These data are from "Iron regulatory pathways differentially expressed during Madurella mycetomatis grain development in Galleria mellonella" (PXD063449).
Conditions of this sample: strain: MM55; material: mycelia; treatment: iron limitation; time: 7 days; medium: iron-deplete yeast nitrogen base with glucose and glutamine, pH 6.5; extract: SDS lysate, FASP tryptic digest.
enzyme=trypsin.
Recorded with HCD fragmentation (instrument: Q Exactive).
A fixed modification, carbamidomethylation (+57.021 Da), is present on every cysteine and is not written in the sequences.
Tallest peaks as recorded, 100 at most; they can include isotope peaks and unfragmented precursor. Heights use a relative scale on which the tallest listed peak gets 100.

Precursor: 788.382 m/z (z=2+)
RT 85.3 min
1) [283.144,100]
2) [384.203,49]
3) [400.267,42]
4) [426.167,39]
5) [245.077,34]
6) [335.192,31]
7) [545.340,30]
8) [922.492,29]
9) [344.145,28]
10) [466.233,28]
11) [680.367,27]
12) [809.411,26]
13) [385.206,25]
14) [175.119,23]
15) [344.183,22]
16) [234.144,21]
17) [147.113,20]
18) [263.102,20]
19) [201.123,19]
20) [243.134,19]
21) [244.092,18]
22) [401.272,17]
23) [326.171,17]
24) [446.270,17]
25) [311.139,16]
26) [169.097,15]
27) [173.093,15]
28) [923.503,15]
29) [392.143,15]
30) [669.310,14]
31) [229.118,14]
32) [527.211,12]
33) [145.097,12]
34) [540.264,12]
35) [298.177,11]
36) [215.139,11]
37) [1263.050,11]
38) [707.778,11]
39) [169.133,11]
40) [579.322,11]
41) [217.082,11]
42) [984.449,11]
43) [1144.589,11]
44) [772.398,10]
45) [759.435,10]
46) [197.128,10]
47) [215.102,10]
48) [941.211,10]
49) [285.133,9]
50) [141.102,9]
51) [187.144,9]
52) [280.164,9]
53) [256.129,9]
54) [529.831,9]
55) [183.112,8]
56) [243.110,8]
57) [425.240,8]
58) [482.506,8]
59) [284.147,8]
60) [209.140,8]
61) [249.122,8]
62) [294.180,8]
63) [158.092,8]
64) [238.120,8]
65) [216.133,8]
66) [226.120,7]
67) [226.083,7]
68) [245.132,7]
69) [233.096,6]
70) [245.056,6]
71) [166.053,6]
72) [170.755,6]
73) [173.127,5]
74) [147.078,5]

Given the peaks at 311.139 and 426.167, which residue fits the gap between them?
The peaks are 115.028 apart, matching aspartate (D) with residue mass 115.027.

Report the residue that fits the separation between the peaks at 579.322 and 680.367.
It works out to 101.045, which fits threonine (T) (residue mass 101.048).

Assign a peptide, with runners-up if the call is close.
YFDEVLETLMTSK
ID confidence: near certain

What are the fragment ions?
283.14 (a2) | 426.17 (b3) | 335.19 (y3) | 922.49 (y8) | 344.15 (internal DEV) | 466.23 (y4) | 680.37 (y6) | 809.41 (y7) | 344.18 (internal LET) | 234.14 (y2) | 147.11 (y1) | 326.17 (internal LET-H2O) | 311.14 (b2) | 923.50 (y8 M+1) | 392.14 (internal FDE) | 579.32 (y5) | 284.15 (a2 M+1) | 216.13 (y2-H2O)
Likely interfering peptide: VFHVPQISEDVVDHFTEDYQDVVSLAR, 4+, precursor 786.89. Ions: 175.12 (y1) | 384.20 (b3) | 446.27 (y4) | 545.34 (y5) | 759.44 (y7)